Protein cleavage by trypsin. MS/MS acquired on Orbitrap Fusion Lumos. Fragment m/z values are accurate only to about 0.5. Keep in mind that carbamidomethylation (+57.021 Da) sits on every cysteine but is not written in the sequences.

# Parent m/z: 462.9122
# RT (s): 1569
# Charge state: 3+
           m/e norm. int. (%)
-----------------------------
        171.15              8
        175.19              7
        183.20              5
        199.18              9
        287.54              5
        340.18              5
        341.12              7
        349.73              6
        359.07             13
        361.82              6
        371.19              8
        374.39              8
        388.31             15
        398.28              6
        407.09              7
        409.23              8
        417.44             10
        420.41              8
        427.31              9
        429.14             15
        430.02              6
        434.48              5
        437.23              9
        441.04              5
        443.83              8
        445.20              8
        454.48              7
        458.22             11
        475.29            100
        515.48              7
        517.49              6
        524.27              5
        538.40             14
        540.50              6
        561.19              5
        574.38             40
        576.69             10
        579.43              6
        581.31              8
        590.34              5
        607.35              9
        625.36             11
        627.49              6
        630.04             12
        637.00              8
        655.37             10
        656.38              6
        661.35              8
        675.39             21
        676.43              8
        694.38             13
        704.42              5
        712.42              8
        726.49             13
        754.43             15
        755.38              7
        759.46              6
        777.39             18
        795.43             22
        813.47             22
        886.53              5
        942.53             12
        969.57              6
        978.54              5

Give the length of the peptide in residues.
Peptide length = 13 residues.

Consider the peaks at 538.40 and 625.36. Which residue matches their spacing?
Observed difference: 86.96. Matching residue: serine (S). Residue mass: 87.03.

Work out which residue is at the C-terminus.
R, that is, arginine.

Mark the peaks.
171.15 -> a2, 175.19 -> y1, 199.18 -> b2, 388.31 -> y3, 398.28 -> b8-H2O^2, 409.23 -> b4, 458.22 -> y4-NH3, 475.29 -> y4, 538.40 -> b5, 574.38 -> y5, 625.36 -> b6, 675.39 -> y6, 676.43 -> y6 13C, 694.38 -> b7-H2O, 712.42 -> b7, 795.43 -> b8-H2O, 813.47 -> b8, 978.54 -> y9

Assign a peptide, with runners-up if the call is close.
TPPIESSTVSNVR - near certain

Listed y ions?
y1, y3, y4, y5, y6 and y9.

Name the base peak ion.
You are looking at y4 at m/z 475.29, which corresponds to the last 4 residues (SNVR), charge 1+.

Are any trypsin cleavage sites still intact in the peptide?
Count: 0.